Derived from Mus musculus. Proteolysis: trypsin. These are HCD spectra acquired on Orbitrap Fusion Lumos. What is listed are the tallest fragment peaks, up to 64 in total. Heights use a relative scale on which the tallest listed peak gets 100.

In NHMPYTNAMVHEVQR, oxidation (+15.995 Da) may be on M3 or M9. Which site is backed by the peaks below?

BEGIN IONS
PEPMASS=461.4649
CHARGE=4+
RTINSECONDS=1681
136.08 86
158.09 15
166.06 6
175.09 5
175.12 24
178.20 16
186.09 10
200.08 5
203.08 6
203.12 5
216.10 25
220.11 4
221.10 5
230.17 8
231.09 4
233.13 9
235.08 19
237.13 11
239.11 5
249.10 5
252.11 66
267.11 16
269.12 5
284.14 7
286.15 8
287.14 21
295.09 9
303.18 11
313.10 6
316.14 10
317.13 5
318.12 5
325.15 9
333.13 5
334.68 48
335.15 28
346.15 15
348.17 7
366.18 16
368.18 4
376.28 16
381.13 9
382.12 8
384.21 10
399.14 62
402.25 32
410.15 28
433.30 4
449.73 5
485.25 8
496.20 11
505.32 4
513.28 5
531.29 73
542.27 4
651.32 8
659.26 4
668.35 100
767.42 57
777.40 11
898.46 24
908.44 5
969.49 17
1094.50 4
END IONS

Compatible with b3 at 399.14, y7 at 898.46 and y8 at 969.49: M3. Not compatible: M9. It is on M3, making the peptide NHM[+15.9949]PYTNAMVHEVQR.

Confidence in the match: firm
Matched peaks: 668.35: y5; 136.08: imm Y; 531.29: y4; 252.11: b2; 399.14: b3; 767.42: y6; 334.68: y5^2+; 402.25: y3; 335.15: b3-64; 216.10: internal TN; 898.46: y7; 175.12: y1; 287.14: internal TNA; 235.08: b2-17; 969.49: y8; 267.11: internal HE; 366.18: internal VHE; 158.09: y1-17; 496.20: b4; 237.13: internal VH; 303.18: y2; 384.21: y6^2+; 186.09: internal NA; 381.13: b3-18; 651.32: y5-17; 286.15: y2-17; 485.25: y8^2+; 382.12: b3-17; 348.17: internal VHE-18; 203.08: internal AM; 269.12: internal TNA-18; 449.73: y7^2+; 513.28: y4-18; 317.13: internal NAM; 249.10: internal HE-18; 175.09: internal AM-28; 200.08: b3^2+; 239.11: internal HE-28; 542.27: y9^2+; 659.26: b5; 368.18: internal MVH